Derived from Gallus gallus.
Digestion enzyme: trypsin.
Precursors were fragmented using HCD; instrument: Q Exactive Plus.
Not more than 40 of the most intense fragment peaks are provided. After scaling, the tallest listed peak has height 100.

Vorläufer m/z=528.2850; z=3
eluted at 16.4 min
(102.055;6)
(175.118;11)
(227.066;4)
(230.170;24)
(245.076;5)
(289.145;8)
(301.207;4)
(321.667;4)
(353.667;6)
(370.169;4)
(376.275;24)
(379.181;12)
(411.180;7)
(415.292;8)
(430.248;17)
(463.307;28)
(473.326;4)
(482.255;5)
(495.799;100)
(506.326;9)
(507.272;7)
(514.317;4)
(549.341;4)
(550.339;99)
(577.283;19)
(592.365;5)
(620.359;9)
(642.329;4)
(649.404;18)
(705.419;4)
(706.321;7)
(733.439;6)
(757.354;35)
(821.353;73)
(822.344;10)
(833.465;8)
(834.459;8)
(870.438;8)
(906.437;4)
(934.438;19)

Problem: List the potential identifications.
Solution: [TMT6plex]-AEM[Oxidation]EDLVSSK[TMT6plex]
Probability: 0.99

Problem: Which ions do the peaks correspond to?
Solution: 102.06 -> imm. E, 227.07 -> int. ED-H2O, 230.17 -> whole tag, 245.08 -> int. ED, 301.21 -> b1, 376.28 -> y1, 430.25 -> b2, 463.31 -> y2, 550.34 -> y3, 577.28 -> b3, 642.33 -> b4-CH4SO, 649.40 -> y4, 706.32 -> b4, 757.35 -> b5-CH4SO, 821.35 -> b5, 870.44 -> b6-CH4SO, 906.44 -> a6, 934.44 -> b6

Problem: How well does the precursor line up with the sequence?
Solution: The theoretical value, m/z 528.2848, yields a relative error of +0.4 ppm.

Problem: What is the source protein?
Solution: Myosin-11 (MYH11, P10587), residues 1517 to 1526.

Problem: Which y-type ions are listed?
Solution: y1, y2, y3 and y4.

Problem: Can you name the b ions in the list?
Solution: b1, b2, b3, b4, b5 and b6.